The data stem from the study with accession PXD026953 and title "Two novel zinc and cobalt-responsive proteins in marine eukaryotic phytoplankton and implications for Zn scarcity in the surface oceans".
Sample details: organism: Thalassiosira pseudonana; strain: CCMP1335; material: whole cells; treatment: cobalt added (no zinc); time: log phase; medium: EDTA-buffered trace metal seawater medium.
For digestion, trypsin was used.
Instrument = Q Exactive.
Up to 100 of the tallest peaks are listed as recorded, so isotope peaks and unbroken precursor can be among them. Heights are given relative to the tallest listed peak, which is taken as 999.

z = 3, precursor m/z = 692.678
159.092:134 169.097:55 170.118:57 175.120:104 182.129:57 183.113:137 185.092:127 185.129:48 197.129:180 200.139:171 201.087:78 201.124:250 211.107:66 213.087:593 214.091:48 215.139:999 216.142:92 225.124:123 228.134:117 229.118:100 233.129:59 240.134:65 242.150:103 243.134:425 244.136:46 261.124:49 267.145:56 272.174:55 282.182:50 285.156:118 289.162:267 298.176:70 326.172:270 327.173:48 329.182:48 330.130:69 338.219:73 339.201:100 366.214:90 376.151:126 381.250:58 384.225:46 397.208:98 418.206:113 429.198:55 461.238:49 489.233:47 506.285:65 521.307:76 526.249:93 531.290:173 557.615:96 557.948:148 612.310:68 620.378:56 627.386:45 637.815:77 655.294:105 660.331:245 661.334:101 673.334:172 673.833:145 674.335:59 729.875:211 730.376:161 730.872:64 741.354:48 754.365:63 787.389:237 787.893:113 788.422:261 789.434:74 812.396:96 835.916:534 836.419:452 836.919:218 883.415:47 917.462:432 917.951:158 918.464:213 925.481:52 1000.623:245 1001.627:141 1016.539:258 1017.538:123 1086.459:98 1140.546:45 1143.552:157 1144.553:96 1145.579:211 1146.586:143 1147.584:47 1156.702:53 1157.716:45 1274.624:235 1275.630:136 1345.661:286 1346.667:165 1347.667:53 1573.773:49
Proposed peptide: EIYPDIAEEVEKEIENR
ID confidence: 99%
Mods: none | Chemical formula: C90H142N22O34 | Calculated monoisotopic mass: 2075.0059 Da | Cleavages seen: 15 of 16 | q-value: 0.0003 | Precursor neutral mass: 2075.012 Da
Annotated peaks:
mz,ion
175.120,y1 +R
289.162,y2 +N
418.206,y3 +E
531.290,y4 +I
660.331,y5 +E
788.422,y6 +K
917.462,y7 +E
1016.539,y8 +V
1145.579,y9 +E
1274.624,y10 +E
637.815,y10^2+
1345.661,y11 +A
673.334,y11^2+
729.875,y12^2+ +I
1573.773,y13 +D
787.389,y13^2+
835.916,y14^2+ +P
557.615,y14^3+
243.134,b2 +EI
225.124,b2-H2O
215.139,a2
185.092,int PD-CO
185.129,int IA
201.087,int AE
201.124,int DI-CO
213.087,int PD
229.118,int DI
233.129,int YP-CO
261.124,int YP
326.172,int PDI
330.130,int AEE
376.151,int YPD
397.208,int PDIA
429.198,int DIAE
489.233,int IYPD
526.249,int PDIAE
655.294,int PDIAEE
214.091,int PD 13C
216.142,a2 13C
244.136,b2 13C
327.173,int PDI 13C
557.948,y14^3+ 13C
661.334,y5 13C
673.833,y11^2+ 13C
674.335,y11^2+ 13C2
730.376,y12^2+ 13C
730.872,y12^2+ 13C2
787.893,y13^2+ 13C
836.419,y14^2+ 13C
836.919,y14^2+ 13C2
918.464,y7 13C
1017.538,y8 13C
1146.586,y9 13C
1147.584,y9 13C2
1275.630,y10 13C
1346.667,y11 13C
1347.667,y11 13C2